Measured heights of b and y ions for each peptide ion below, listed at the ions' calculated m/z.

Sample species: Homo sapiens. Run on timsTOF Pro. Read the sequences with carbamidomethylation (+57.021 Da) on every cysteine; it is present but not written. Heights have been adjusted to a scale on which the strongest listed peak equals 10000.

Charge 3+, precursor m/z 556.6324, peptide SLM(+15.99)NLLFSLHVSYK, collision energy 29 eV
348.16 <5977> "b3" / 397.21 <6553> "y3" / 417.23 <8389> "y7++" / 462.20 <4597> "b4" / 490.76 <5400> "y8++"
496.28 <1265> "y4" / 547.31 <8735> "y9++" / 575.29 <7471> "b5" / 603.85 <5059> "y10++" / 633.34 <10000> "y5"
660.87 <6323> "y11++" / 688.37 <3679> "b6" / 734.39 <5518> "y12++" / 746.42 <2874> "y6" / 833.45 <9771> "y7"
980.52 <7012> "y8" / 1093.60 <5288> "y9"

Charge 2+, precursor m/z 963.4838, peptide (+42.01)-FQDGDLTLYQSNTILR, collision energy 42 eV
288.20 <3552> "y2" / 318.14 <3757> "b2" / 401.29 <2893> "y3" / 433.17 <2944> "b3" / 490.19 <3757> "b4"
502.33 <2944> "y4" / 605.22 <10000> "b5" / 616.38 <2996> "y5" / 703.41 <4468> "y6" / 718.30 <6294> "b6"
819.35 <2690> "b7" / 831.47 <4468> "y7" / 932.44 <2588> "b8" / 994.53 <5938> "y8" / 1095.50 <508> "b9"
1107.62 <2639> "y9" / 1208.66 <3401> "y10" / 1223.56 <1929> "b10" / 1310.59 <1117> "b11" / 1321.75 <508> "y11"
1493.80 <1371> "y13" / 1525.68 <3552> "b13" / 1608.82 <2588> "y14"

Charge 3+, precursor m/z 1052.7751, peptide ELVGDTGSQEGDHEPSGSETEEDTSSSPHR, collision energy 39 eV
243.13 <8818> "b2" / 342.20 <4946> "b3" / 409.23 <2366> "y3" / 514.25 <5591> "b5" / 583.29 <4087> "y5"
615.30 <7095> "b6" / 670.33 <2151> "y6" / 672.32 <6558> "b7" / 759.35 <1183> "b8" / 771.37 <7529> "y7"
886.40 <2473> "y8" / 887.41 <2795> "b9" / 956.40 <4624> "b19++" / 1015.44 <4409> "y9" / 1016.45 <2795> "b10"
1070.94 <10000> "y20++" / 1071.44 <4839> "b21++" / 1135.46 <4087> "y21++" / 1135.96 <6450> "b22++" / 1144.49 <1075> "y10"
1193.48 <5376> "b23++" / 1244.00 <4624> "b24++" / 1271.51 <7529> "y24++" / 1322.04 <6343> "y25++" / 1408.06 <3225> "y27++"
1457.60 <7959> "y28++" / 1491.60 <2903> "b29++"

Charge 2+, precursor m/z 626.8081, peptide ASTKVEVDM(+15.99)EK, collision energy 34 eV
276.16 <9419> "y2" / 423.19 <5464> "y3" / 487.29 <4419> "b5" / 616.33 <2791> "b6" / 637.29 <10000> "y5"
766.33 <7324> "y6" / 865.40 <4070> "y7" / 993.49 <4419> "y8" / 1181.57 <6514> "y10"

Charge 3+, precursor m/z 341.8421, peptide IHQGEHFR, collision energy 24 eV
230.13 <5649> "y3++" / 251.15 <4036> "b2" / 294.65 <3474> "y4++" / 322.19 <6665> "y2" / 323.16 <2947> "y5++"
379.21 <1053> "b3" / 425.20 <2491> "b7++" / 455.72 <3860> "y7++" / 459.25 <3718> "y3" / 565.27 <2456> "b5"
588.29 <3403> "y4" / 645.31 <10000> "y5" / 773.37 <5859> "y6"

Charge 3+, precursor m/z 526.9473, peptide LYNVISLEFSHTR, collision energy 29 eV
276.17 <2793> "y2" / 277.15 <2727> "b2" / 324.17 <5132> "y5++" / 388.69 <10000> "y6++" / 391.20 <5586> "b3"
413.23 <2598> "y3" / 445.23 <8184> "y7++" / 488.75 <9678> "y8++" / 490.27 <1818> "b4" / 500.26 <7729> "y4"
545.29 <7793> "y9++" / 647.33 <3635> "y5" / 651.84 <3960> "y11++" / 652.34 <3701> "b11++" / 690.38 <3118> "b6"
776.37 <8247> "y6" / 889.45 <1624> "y7" / 976.48 <8052> "y8" / 1089.57 <3118> "y9"

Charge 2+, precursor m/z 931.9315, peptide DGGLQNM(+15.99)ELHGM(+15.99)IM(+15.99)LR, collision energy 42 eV
288.20 <2192> "y2" / 435.24 <877> "y3" / 471.22 <877> "b5" / 548.32 <2368> "y4" / 585.26 <3157> "b6"
695.36 <3948> "y5" / 732.30 <4473> "b7" / 752.38 <10000> "y6" / 861.34 <4385> "b8" / 889.44 <3596> "y7"
974.42 <2280> "b9" / 1002.52 <3684> "y8" / 1111.48 <4385> "b10" / 1131.56 <877> "y9" / 1278.60 <1053> "y10"
1392.64 <877> "y11"

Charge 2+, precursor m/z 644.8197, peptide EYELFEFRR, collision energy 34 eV
293.11 <3088> "b2" / 422.16 <4119> "b3" / 478.29 <9414> "y3" / 535.24 <4558> "b4" / 607.33 <9414> "y4"
754.40 <9707> "y5" / 811.35 <5293> "b6" / 867.48 <10000> "y6" / 996.53 <7354> "y7" / 1114.52 <7354> "b8"

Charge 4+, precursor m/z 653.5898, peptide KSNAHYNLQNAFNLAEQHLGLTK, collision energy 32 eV
248.16 <3271> "y2" / 269.64 <4968> "b5++" / 330.18 <1636> "b3" / 334.71 <5029> "y6++" / 351.17 <8931> "b6++"
361.24 <6289> "y3" / 398.74 <4277> "y7++" / 401.21 <1636> "b4" / 408.19 <8682> "b7++" / 418.27 <2013> "y4"
463.26 <3584> "y8++" / 464.74 <5283> "b8++" / 498.78 <2893> "y9++" / 528.76 <7549> "b9++" / 531.35 <4026> "y5"
538.27 <7861> "b5" / 555.32 <4465> "y10++" / 585.79 <10000> "b10++" / 612.34 <3647> "y11++" / 621.30 <8301> "b11++"
668.41 <8867> "y6" / 685.88 <3396> "y12++" / 694.84 <8237> "b12++" / 701.34 <2830> "b6" / 721.39 <4277> "y13++"
751.86 <2642> "b13++" / 778.41 <4465> "y14++" / 796.47 <3208> "y7" / 808.40 <3081> "b14++" / 815.38 <4402> "b7"
842.44 <4277> "y15++" / 843.92 <4341> "b15++" / 898.99 <5220> "y16++" / 925.51 <4150> "y8" / 928.46 <6353> "b8"
956.01 <3271> "y17++" / 996.55 <5786> "y9" / 1056.52 <1636> "b9" / 1109.63 <3647> "y10" / 1223.67 <2766> "y11"
1241.60 <2515> "b11" / 1370.74 <2578> "y12" / 1441.78 <3774> "y13"

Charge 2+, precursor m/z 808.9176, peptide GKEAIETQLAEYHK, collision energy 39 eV
284.17 <1163> "y2" / 386.20 <10000> "b4" / 447.24 <9536> "y3" / 499.29 <2559> "b5" / 628.33 <6860> "b6"
647.31 <6626> "y5" / 729.38 <6743> "b7" / 760.40 <7905> "y6" / 857.44 <5464> "b8" / 888.46 <1279> "y7"
970.52 <5117> "b9" / 989.51 <3604> "y8" / 1041.56 <1163> "b10" / 1118.55 <5933> "y9"

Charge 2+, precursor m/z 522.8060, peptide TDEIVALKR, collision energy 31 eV
217.08 <4146> "b2" / 303.21 <1256> "y2" / 346.12 <5376> "b3" / 416.30 <854> "y3" / 459.21 <302> "b4"
487.34 <6807> "y4" / 558.28 <880> "b5" / 586.40 <10000> "y5" / 699.49 <6055> "y6" / 828.53 <3115> "y7"
943.56 <1080> "y8"

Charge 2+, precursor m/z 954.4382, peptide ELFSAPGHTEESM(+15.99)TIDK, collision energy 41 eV
243.13 <5869> "b2" / 262.14 <8267> "y2" / 375.22 <909> "y3" / 390.20 <4712> "b3" / 477.23 <5869> "b4"
548.27 <10000> "b5" / 623.31 <4297> "y5" / 710.34 <2893> "y6" / 839.38 <4629> "y7" / 839.40 <6528> "b8"
940.45 <826> "b9" / 968.42 <4297> "y8" / 1069.47 <3306> "y9" / 1069.49 <4629> "b10" / 1360.60 <3635> "y12"
1431.64 <2976> "y13" / 1646.74 <1736> "b15"

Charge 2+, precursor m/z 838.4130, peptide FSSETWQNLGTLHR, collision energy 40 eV
235.11 <3555> "b2" / 312.18 <3132> "y2" / 322.14 <5601> "b3" / 425.26 <6387> "y3" / 451.18 <4578> "b4"
526.31 <4216> "y4" / 552.23 <4397> "b5" / 583.33 <10000> "y5" / 696.42 <6323> "y6" / 738.31 <2771> "b6"
810.46 <4819> "y7" / 866.37 <663> "b7" / 938.52 <3796> "y8" / 1093.49 <3252> "b9" / 1124.60 <5000> "y9"
1225.64 <2952> "y10" / 1441.72 <602> "y12" / 1501.71 <5059> "b13"